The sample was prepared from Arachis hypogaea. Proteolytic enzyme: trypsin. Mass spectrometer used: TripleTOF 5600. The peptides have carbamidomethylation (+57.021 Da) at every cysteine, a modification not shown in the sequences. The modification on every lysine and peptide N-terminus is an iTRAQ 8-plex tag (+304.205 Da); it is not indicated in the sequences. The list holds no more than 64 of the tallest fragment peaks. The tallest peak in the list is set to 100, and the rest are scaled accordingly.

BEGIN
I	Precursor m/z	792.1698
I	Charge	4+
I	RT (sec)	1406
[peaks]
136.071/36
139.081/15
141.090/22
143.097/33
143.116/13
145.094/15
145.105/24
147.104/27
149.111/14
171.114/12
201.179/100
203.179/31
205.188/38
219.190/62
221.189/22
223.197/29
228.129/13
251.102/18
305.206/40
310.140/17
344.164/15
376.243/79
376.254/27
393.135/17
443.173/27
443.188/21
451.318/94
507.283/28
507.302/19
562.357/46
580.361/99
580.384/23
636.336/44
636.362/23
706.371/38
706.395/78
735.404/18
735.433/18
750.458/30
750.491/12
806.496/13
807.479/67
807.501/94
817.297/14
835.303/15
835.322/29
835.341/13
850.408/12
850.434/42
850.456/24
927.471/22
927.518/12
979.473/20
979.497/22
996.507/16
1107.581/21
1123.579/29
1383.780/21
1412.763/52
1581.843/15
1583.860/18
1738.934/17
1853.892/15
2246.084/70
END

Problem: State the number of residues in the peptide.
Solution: The peptide has 20 residues.

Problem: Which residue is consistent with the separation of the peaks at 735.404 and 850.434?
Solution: Measured gap 115.030 versus residue mass 115.027: a match to aspartate (D).

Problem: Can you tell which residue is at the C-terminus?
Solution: Lysine (K)

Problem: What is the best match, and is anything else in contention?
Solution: AMEVDEKPTEDYNDIGGLEK
Est. probability: 0.99
Other contenders: none

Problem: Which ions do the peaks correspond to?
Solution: b1 at 376.254; y1 at 451.318; b2 at 507.283; y2-H2O at 562.357; y2 at 580.361; b3 at 636.336; b7^2+ at 706.395; b4 at 735.404; y4 at 750.458; y5 at 807.479; b5 at 850.434; b11^2+ at 927.471; b6 at 979.473; b10 at 1738.934; b14 at 2246.084

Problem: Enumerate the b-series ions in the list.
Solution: b1, b2, b3, b4, b5, b6, b7, b10, b11 and b14.

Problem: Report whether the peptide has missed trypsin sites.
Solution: It has none.

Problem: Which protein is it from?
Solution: AAA+ ATPase domain-containing protein (Ahy_B06g081011, A0A444YJW3), residues 174 to 193; the same sequence is also encoded elsewhere (other genes: 4).